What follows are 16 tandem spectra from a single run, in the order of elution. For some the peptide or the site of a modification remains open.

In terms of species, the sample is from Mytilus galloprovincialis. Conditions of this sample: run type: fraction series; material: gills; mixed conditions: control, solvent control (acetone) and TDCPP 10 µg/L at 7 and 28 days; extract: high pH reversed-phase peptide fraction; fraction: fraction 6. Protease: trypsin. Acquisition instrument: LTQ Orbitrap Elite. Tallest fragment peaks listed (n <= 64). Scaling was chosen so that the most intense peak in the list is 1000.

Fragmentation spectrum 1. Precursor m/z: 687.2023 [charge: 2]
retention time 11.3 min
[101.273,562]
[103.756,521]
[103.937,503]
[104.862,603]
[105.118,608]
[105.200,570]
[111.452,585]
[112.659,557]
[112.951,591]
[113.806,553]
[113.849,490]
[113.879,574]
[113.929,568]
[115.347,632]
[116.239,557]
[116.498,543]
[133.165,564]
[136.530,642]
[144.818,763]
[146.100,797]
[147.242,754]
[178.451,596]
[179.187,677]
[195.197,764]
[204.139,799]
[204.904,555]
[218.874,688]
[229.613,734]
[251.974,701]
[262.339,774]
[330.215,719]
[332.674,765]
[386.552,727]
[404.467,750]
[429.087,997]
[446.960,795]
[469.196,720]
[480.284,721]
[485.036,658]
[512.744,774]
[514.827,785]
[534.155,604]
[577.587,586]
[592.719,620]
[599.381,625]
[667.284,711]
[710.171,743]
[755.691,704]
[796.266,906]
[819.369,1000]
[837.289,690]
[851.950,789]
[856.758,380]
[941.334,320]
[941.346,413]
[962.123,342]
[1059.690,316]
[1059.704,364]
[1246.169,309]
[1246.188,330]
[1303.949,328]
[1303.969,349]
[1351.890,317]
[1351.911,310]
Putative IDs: no reliable match

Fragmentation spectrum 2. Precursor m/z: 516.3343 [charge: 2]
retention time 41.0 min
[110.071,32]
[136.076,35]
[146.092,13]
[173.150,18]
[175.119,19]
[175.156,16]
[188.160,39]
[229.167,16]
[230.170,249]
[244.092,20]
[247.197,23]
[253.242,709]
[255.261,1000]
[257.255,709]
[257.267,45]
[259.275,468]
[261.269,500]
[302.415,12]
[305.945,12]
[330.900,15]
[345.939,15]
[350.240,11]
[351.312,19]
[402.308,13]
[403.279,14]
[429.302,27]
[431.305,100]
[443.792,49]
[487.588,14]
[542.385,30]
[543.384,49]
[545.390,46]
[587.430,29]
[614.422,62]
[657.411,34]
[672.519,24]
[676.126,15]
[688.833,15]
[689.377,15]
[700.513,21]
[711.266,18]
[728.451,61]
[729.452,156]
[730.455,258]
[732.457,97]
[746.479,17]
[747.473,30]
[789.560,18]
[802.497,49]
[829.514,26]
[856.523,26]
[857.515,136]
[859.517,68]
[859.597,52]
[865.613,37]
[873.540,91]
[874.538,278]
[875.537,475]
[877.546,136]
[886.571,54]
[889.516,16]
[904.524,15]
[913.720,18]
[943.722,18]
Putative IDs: not identified

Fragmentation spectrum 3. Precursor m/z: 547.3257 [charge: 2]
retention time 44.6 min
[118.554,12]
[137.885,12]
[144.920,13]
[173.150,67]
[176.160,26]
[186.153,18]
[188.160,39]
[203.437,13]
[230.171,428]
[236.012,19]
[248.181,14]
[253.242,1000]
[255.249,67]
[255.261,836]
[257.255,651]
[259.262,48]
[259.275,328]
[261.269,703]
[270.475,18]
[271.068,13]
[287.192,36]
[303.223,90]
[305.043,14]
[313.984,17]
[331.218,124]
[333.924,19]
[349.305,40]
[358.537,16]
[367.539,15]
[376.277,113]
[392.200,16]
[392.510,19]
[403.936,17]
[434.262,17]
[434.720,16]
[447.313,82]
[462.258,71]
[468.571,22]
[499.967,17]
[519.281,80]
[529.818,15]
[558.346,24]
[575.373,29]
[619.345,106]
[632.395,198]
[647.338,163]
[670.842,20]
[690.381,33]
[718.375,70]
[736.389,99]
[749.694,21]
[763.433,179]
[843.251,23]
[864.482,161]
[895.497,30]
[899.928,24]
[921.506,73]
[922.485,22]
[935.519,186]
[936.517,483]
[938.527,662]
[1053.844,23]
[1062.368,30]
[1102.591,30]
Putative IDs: none found

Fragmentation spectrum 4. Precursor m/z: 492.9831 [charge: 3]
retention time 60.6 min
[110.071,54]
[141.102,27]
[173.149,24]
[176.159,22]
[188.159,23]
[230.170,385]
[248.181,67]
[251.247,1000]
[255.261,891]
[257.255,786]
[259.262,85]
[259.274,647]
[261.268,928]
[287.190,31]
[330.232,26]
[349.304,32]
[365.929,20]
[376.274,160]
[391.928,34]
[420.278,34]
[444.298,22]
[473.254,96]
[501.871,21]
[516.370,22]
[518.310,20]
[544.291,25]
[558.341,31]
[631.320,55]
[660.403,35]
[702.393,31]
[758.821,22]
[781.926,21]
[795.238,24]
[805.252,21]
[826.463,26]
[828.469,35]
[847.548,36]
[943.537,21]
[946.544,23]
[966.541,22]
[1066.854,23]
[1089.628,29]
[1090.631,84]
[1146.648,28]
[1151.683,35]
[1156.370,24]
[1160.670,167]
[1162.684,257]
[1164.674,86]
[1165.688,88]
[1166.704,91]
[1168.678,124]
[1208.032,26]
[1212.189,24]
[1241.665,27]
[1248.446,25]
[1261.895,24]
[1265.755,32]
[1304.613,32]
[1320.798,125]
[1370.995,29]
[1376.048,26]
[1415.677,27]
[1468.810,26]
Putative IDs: {"(+229.16)-GADASLK(+229.16)K(+229.16)": "75%"}
Peak labels: y1+ = 376.274, b1+ = 287.190, b3+ = 473.254, b4+ = 544.291, b5+ = 631.320, a2+ = 330.232, tag ion = 230.170

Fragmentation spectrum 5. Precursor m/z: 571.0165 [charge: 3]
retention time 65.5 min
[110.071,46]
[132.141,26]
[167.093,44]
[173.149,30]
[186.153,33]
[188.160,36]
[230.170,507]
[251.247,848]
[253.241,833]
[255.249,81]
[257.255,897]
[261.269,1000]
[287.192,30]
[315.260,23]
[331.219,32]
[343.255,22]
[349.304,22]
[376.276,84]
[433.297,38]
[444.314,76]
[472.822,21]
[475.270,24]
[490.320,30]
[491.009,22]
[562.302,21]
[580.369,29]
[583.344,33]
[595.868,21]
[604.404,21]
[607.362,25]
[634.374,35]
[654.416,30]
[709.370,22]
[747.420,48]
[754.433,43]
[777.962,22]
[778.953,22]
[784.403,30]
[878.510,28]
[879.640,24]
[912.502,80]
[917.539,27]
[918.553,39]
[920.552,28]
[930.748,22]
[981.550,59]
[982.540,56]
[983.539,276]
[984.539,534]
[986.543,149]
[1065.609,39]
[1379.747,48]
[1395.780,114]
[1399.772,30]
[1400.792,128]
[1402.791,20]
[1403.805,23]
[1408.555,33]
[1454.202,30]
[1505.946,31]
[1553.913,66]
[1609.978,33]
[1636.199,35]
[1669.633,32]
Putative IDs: {"(+229.16)-TLYK(+229.16)QENK(+229.16)": "85%"}
Monoisotopic mass: 1710.0285 Da
Bond coverage: 6 of 7
Peak labels: y1+ = 376.276, y2+ = 490.320, y4+ = 747.420, y6++ = 634.374, b1+ = 331.219, b3+ = 607.362, tag ion = 230.170
Probable second peptide in the scan: (+229.16)-GTSSFGK(+229.16) (2+), giving y2+ = 433.297, b3+ = 475.270, b4+ = 562.302, y3+ = 580.369, b5+ = 709.370, y5+ = 754.433

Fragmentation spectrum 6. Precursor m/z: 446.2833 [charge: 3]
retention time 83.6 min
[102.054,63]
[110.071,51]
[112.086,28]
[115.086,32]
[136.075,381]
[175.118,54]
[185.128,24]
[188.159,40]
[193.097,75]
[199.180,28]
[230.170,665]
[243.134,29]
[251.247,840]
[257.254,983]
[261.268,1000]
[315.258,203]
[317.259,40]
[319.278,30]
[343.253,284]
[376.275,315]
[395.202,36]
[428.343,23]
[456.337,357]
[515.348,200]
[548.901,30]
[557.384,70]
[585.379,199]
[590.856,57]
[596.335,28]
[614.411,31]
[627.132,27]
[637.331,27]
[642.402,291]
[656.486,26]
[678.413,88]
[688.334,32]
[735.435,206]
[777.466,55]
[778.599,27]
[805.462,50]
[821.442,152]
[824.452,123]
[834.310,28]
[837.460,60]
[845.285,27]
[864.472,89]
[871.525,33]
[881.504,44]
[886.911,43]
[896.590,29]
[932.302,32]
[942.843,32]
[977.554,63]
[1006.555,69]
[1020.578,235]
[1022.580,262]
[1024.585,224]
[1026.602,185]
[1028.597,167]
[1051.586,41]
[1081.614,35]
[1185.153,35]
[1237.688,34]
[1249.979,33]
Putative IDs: {"(+229.16)-ILEGYRK(+229.16)": "85%"}
Monoisotopic mass: 1335.8280 Da
Bond coverage: 6 of 6
Peak labels: y1+ = 376.275, y5+ = 881.504, b1+ = 343.253, b2+ = 456.337, b3+ = 585.379, b4+ = 642.402, b5+ = 805.462, y2-NH3+ = 515.348, y3-NH3+ = 678.413, y4-NH3+ = 735.435, y5-NH3+ = 864.472, y6-NH3+ = 977.554, a1+ = 315.258, a2+ = 428.343, a3+ = 557.384, a5+ = 777.466, Imm-E = 102.054, Imm-R-NH3 = 112.086, Imm-Y = 136.075, tag ion = 230.170

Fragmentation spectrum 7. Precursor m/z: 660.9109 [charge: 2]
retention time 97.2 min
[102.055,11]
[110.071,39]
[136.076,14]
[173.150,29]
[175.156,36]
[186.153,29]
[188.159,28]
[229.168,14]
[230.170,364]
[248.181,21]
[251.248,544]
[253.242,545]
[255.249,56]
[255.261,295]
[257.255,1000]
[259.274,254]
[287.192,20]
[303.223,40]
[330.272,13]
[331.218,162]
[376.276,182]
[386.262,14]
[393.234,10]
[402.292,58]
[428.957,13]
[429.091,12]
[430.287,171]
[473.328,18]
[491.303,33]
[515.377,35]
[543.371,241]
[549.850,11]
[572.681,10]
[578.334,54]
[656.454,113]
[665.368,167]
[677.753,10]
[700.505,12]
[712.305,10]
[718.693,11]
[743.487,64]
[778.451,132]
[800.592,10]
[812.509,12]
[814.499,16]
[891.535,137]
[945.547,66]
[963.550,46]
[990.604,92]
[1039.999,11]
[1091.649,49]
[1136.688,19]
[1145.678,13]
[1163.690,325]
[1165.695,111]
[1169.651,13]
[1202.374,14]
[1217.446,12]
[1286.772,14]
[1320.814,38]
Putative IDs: {"(+229.16)-TLVISSDK(+229.16)": "55%", "(+229.16)-TLIVSSDK(+229.16)": "15%"}
The order of two neighbouring residues is in doubt.
Peak labels (best match): y1+ = 376.276, y2+ = 491.303, y3+ = 578.334, y4+ = 665.368, y5+ = 778.451, y7+ = 990.604, b1+ = 331.218, b3+ = 543.371, b4+ = 656.454, b5+ = 743.487, b7+ = 945.547, b6-H2O+ = 812.509, a1+ = 303.223, a3+ = 515.377, precursor+ = 1320.814, tag ion = 230.170

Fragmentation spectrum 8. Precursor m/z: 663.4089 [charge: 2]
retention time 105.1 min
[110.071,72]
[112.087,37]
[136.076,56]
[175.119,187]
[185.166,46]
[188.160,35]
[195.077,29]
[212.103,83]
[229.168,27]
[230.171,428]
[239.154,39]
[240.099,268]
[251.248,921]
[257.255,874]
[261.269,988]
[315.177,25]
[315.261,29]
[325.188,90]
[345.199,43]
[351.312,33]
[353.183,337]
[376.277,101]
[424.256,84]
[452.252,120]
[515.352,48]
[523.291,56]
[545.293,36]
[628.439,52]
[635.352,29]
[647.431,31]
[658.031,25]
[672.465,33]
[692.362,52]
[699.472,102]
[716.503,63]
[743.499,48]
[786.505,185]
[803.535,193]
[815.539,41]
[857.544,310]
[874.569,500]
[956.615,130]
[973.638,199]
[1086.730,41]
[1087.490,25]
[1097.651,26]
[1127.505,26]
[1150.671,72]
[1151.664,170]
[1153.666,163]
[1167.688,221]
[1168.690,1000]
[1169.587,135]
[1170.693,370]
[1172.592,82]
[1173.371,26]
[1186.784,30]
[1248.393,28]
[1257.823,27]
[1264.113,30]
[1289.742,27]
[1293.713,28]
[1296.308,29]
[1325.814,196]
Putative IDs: {"(+42.01)-VNPGLRSLAK(+229.16)": "40%"}
Peak labels: y1+ = 376.277, y4+ = 647.431, y5+ = 803.535, y7+ = 973.638, b3+ = 353.183, b5+ = 523.291, y5-NH3+ = 786.505, y7-NH3+ = 956.615, a3+ = 325.188, precursor+ = 1325.814, Imm-R-NH3 = 112.087, tag ion = 230.171

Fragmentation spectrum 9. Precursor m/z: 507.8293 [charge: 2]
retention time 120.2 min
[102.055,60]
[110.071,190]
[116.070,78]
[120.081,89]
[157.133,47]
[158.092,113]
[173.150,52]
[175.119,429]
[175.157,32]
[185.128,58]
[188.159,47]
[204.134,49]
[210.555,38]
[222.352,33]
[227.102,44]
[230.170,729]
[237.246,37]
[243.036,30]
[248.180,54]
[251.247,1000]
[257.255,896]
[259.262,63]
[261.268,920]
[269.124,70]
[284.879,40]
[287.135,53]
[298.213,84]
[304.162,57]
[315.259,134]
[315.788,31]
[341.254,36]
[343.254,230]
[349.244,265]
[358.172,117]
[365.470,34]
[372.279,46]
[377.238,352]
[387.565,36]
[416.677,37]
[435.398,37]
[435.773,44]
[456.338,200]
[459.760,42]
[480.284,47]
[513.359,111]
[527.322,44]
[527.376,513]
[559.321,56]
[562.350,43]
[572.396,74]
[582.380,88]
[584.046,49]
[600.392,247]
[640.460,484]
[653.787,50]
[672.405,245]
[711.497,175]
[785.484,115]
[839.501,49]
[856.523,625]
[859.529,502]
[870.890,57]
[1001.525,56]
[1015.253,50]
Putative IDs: {"(+229.16)-LLALAER": "85%"}
Monoisotopic mass: 1013.6436 Da
Bond coverage: 6 of 6
Peak labels: y1+ = 175.119, y2+ = 304.162, y5+ = 559.321, y6+ = 672.405, b1+ = 343.254, b2+ = 456.338, b3+ = 527.376, b4+ = 640.460, b5+ = 711.497, y1-NH3+ = 158.092, y2-NH3+ = 287.135, y3-NH3+ = 358.172, a1+ = 315.259, internal-LAL = 298.213, Imm-E = 102.055, tag ion = 230.170

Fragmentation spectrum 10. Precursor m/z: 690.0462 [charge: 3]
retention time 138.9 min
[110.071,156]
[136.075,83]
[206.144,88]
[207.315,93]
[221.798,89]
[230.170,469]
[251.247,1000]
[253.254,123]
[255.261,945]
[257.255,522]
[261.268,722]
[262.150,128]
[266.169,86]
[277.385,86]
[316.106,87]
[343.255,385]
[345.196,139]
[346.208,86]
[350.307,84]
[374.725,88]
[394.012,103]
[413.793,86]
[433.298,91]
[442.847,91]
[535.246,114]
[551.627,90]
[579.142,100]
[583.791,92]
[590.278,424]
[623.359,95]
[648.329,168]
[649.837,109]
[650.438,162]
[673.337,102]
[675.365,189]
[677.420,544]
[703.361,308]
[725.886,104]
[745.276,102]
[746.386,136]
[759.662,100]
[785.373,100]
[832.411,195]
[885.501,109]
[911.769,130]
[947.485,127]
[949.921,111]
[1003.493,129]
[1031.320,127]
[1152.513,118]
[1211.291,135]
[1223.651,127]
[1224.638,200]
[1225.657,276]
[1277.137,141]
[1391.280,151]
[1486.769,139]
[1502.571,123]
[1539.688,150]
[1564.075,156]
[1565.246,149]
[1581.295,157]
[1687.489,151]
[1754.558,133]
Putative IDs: {"(+229.16)-IPPIANSNSLSPISGESR": "75%"}
Peak labels: y2+ = 262.150, y5+ = 535.246, y6+ = 648.329, y8+ = 832.411, b1+ = 343.255, b4+ = 650.438, tag ion = 230.170
Probable second peptide in the scan: (+229.16)-DMNLPFGK(+229.16) (2+), giving y2+ = 433.298, b3+ = 590.278, y4+ = 677.420, b4+ = 703.361, b6+ = 947.485

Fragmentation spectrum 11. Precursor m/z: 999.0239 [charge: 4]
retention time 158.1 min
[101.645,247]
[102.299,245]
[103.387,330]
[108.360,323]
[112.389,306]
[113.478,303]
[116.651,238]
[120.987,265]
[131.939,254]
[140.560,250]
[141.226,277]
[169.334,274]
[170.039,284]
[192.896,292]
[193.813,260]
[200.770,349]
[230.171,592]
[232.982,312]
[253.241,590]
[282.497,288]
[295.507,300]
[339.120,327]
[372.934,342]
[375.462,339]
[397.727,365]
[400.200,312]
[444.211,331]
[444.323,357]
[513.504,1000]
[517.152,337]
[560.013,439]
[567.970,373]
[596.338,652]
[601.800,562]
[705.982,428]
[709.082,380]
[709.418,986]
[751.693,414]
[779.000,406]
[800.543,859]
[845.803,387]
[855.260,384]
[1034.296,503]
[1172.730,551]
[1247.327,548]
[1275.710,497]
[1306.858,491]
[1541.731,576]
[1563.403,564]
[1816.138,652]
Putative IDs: {"(+229.16)-THQIPNYSGSIGATNLDEIDHAQEPFQPLTIK(+229.16)": "60%"}
Peak labels: y5+ = 800.543, y8+ = 1172.730, b3+ = 596.338, b4+ = 709.418, tag ion = 230.171

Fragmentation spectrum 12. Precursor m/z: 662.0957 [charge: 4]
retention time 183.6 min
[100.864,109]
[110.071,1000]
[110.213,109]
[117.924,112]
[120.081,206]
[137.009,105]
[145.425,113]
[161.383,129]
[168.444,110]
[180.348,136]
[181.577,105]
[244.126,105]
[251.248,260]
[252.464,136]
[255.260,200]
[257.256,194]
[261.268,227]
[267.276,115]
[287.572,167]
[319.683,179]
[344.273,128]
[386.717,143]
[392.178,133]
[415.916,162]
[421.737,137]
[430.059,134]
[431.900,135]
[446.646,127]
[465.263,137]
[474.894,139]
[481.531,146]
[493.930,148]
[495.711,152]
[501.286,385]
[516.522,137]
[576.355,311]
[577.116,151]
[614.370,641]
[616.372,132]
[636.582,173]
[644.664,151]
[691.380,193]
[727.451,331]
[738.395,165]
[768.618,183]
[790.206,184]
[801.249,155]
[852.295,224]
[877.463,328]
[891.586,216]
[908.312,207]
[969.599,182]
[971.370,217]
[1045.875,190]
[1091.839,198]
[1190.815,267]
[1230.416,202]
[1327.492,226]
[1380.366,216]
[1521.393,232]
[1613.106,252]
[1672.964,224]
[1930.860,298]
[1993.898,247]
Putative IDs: {"(+229.16)-DGVLIHGLFMDGFHWDAEK(+229.16)": "90%"}
Monoisotopic mass: 2644.3514 Da
Bond coverage: 6 of 18
Peak labels: y3+ = 576.355, y4+ = 691.380, y5+ = 877.463, b3+ = 501.286, b4+ = 614.370, b5+ = 727.451, Imm-H = 110.071, Imm-F = 120.081

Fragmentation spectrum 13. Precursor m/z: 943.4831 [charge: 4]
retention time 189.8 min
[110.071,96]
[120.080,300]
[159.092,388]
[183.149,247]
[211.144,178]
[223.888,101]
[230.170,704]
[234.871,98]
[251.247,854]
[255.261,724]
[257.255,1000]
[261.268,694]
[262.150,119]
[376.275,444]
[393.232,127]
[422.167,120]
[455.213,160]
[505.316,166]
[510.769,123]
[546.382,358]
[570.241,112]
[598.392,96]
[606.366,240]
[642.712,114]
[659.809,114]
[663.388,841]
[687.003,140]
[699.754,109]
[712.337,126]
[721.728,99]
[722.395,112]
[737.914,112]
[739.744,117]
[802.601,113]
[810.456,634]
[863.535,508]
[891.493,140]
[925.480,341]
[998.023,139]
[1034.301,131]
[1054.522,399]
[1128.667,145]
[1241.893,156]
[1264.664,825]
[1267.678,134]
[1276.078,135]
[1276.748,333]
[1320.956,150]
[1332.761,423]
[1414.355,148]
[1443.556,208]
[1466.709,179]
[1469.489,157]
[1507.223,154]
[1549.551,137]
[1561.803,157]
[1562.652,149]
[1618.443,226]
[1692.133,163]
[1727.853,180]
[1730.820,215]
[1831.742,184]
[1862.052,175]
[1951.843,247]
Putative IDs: not identified

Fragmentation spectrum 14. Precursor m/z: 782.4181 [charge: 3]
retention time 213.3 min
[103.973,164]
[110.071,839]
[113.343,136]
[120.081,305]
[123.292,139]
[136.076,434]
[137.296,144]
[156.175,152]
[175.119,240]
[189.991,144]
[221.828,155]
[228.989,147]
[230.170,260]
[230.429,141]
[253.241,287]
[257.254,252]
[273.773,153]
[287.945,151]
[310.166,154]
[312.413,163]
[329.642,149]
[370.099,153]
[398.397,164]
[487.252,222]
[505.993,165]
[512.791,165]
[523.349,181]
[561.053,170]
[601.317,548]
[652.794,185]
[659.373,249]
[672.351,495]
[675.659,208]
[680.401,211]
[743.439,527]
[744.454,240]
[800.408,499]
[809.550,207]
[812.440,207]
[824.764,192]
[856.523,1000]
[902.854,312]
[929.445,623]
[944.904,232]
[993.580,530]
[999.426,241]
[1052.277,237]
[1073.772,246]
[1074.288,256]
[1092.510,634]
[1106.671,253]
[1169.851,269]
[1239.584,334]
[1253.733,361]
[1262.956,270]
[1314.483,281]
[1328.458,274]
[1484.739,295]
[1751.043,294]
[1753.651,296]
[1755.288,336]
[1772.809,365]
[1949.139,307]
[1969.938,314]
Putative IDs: {"(+229.16)-QQDAQEYFLHLVNLLER": "99%"}
Monoisotopic mass: 2344.2378 Da
Bond coverage: 10 of 16
Peak labels: y1+ = 175.119, y6+ = 743.439, y7+ = 856.523, y8+ = 993.580, y9+ = 1106.671, y10+ = 1253.733, b3+ = 601.317, b4+ = 672.351, b5+ = 800.408, b6+ = 929.445, b7+ = 1092.510, b8+ = 1239.584, Imm-H = 110.071, Imm-F = 120.081, Imm-Y = 136.076, tag ion = 230.170

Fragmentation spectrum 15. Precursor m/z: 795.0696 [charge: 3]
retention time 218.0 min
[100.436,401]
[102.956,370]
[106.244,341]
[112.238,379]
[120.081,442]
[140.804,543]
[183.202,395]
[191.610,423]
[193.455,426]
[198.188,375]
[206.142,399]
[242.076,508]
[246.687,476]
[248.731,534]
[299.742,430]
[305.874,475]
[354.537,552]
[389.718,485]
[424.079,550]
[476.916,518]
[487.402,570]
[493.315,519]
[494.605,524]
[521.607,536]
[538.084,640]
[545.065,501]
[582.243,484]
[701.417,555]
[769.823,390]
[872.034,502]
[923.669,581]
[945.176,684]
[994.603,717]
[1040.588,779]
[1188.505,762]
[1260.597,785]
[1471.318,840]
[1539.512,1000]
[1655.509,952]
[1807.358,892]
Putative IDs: unidentified

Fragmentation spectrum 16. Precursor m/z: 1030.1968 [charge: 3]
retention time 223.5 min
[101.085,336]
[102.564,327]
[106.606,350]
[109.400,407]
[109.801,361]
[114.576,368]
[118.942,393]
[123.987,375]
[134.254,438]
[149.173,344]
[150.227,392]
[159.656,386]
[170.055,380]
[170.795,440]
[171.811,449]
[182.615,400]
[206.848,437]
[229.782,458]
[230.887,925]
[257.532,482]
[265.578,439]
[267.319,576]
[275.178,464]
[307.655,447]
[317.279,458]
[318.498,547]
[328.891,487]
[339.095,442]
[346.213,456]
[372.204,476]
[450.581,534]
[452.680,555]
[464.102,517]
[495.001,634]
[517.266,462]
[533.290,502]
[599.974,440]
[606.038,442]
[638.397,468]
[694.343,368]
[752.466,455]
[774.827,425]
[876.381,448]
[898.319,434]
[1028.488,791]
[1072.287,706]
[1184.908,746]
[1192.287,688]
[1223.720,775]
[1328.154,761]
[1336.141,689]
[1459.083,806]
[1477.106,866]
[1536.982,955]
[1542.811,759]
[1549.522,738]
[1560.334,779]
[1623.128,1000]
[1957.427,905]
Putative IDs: no reliable match